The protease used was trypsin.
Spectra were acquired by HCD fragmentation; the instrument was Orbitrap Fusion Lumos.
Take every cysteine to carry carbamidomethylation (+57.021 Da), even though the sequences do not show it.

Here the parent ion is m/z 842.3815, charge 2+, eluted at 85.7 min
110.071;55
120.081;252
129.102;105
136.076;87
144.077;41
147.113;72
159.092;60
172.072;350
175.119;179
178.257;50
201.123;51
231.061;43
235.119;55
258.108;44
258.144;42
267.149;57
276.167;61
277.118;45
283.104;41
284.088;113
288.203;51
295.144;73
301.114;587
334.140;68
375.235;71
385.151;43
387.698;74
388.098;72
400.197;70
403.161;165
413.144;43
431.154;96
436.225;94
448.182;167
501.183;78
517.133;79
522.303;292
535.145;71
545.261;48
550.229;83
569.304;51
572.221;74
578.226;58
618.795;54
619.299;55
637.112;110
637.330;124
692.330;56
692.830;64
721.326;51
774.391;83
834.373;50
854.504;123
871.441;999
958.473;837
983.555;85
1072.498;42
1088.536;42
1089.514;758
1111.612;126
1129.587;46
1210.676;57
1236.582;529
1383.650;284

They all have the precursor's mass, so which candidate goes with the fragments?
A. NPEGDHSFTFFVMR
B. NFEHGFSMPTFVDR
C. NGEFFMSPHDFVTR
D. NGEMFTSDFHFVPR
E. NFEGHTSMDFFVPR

C = NGEFFMSPHDFVTR.

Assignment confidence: 99%
Ions assigned: y7 (871.44), y8 (958.47), y9 (1089.51), b3 (301.11), y10 (1236.58), b2 (172.07), y4 (522.30), y11 (1383.65), imm F (120.08), y1 (175.12), b4 (448.18), y5 (637.33), b3-NH3 (284.09), b4-NH3 (431.15), y7^2 (436.23), y6 (774.39), int FF (295.14), y3 (375.24), int GEF (334.14), y11^2 13C (692.83), y2 (276.17), b5-NH3 (578.23), int FF-CO (267.15), y11^2 (692.33), y10^2 13C (619.30), imm H (110.07), int PH (235.12), y10^2 (618.80), int VT (201.12), y9^2 (545.26), int EF (277.12), a2 (144.08), b3-H2O (283.10)